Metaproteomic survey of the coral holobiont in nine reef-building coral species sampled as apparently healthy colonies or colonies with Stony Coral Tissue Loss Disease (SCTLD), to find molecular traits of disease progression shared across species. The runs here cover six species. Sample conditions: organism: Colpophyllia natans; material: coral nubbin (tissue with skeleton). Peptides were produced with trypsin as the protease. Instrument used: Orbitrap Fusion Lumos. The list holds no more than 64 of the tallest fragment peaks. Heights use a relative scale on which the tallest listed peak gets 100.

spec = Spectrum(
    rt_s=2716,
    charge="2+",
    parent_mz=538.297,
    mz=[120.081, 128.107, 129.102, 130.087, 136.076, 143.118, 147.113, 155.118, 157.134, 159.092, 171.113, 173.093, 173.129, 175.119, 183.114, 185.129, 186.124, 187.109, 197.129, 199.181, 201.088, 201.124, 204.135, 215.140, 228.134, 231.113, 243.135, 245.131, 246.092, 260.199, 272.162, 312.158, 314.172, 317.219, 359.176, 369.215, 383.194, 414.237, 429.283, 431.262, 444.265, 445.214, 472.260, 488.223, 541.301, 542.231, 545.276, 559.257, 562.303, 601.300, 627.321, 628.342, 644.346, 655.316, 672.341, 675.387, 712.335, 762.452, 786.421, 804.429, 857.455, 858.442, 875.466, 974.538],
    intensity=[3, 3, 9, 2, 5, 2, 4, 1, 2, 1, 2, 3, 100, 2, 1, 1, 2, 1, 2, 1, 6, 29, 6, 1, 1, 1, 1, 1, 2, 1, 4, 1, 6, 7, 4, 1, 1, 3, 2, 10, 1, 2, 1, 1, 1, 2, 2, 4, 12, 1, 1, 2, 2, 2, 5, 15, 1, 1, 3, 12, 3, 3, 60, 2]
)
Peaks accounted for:
* 147.11 = y1
* 204.14 = y2
* 317.22 = y3
* 431.26 = y4
* 562.30 = y5
* 675.39 = y6
* 804.43 = y7
* 875.47 = y8
* 974.54 = y9
* 201.12 = b2
* 272.16 = b3
* 129.10 = y1-18
* 130.09 = y1-17
* 186.12 = y2-18
* 187.11 = y2-17
* 414.24 = y4-17
* 545.28 = y5-17
* 786.42 = y7-18
* 857.46 = y8-18
* 858.44 = y8-17
* 183.11 = b2-18
* 383.19 = b4-18
* 627.32 = b6-18
* 173.13 = a2
* 143.12 = internal-VA-28
* 171.11 = internal-VA
* 173.09 = internal-AE-28
* 201.09 = internal-AE
* 215.14 = internal-EL-28
* 228.13 = internal-NI
* 243.14 = internal-EL
* 245.13 = internal-LM
* 246.09 = internal-MN
* 314.17 = internal-AEL
* 359.18 = internal-LMN
* 445.21 = internal-AELM
* 472.26 = internal-LMNI
Candidates:
1. TVAELMNIGK | very strong, 99%
Formula: C46H82N12O15S | Calculated mass: 1074.5743 Da | Cleavages seen: 9 of 9 | Stretches of unproven order: none